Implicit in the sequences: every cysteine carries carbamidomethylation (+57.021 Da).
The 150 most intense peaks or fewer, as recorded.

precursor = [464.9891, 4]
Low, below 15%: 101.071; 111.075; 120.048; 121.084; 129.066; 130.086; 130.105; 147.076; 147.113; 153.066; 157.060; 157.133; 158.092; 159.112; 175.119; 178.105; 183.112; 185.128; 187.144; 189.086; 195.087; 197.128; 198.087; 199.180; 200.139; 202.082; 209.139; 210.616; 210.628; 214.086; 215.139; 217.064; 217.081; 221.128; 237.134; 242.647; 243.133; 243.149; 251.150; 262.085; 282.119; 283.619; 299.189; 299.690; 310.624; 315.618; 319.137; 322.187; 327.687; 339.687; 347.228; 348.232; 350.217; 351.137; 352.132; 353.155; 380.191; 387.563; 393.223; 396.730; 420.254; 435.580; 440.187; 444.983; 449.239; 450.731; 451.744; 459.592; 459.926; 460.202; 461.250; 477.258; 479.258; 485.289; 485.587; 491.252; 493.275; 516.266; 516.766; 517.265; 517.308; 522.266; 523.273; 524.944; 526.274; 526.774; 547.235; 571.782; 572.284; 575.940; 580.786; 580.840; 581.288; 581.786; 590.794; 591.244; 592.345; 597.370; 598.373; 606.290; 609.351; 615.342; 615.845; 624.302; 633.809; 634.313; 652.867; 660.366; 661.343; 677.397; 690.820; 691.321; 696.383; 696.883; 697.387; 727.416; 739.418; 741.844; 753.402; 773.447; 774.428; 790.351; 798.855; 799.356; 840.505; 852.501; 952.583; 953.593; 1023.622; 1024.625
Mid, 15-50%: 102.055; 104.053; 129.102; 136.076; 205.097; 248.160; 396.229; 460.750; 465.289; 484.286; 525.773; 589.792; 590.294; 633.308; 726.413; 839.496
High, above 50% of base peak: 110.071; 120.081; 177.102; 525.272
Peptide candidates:
  GFM[Oxidation]NSSGHAILEIHVTK	confident, 99%
Modified residues: oxidation on M3; Monoisotopic mass: 1855.9251 Da; Mass error: +1.2 ppm; Cleavages seen: 16 of 16; Measured neutral mass: 1855.927 Da; Order not fixed by the main ion series: none
What each peak is:
* 102.055 = imm(E)
* 104.053 = imm(M)
* 110.071 = imm(H)
* 111.075 = imm(H) isotope
* 120.081 = imm(F)
* 121.084 = imm(F) isotope
* 129.102 = y1-H2O
* 130.086 = y1-NH3
* 130.105 = y1-H2O isotope
* 147.113 = y1
* 157.133 = internal-AI-CO
* 177.102 = a2
* 178.105 = a2 isotope
* 185.128 = internal-AI
* 195.087 = internal-GH
* 202.082 = internal-NS
* 205.097 = b2
* 209.139 = internal-HV-CO
* 215.139 = internal-LE-CO
* 237.134 = internal-HV
* 242.647 = y4^2
* 243.133 = internal-LE
* 243.149 = y4^2 isotope
* 248.160 = y2
* 251.150 = internal-IH
* 262.085 = internal-M[Oxidation]N
* 282.119 = internal-SGH
* 299.189 = y5^2
* 299.690 = y5^2 isotope
* 322.187 = internal-HAI
* 347.228 = y3
* 348.232 = y3 isotope
* 350.217 = internal-IHV
* 352.132 = b3
* 353.155 = internal-SGHA
* 380.191 = internal-EIH
* 387.563 = y10^3
* 420.254 = y7^2
* 435.580 = y12^3
* 450.731 = y16^4
* 479.258 = internal-EIHV
* 484.286 = y4
* 485.289 = y4 isotope
* 493.275 = internal-LEIH
* 580.840 = y10^2
* 597.370 = y5
* 598.373 = y5 isotope
* 609.351 = y11^2
* 652.867 = y12^2
* 696.383 = y13^2
* 696.883 = y13^2 isotope
* 697.387 = y13^2 2nd isotope
* 726.413 = y6
* 727.416 = y6 isotope
* 753.402 = y14^2
* 839.496 = y7
* 840.505 = y7 isotope
* 952.583 = y8
* 953.593 = y8 isotope
* 1023.622 = y9
* 1024.625 = y9 isotope

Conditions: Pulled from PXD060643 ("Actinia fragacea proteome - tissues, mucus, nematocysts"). The sample material stems from Actinia fragacea. The sample: extract: SDT buffer protein extract, trypsin digest. Digestion: trypsin. For these measurements the instrument was Q Exactive HF.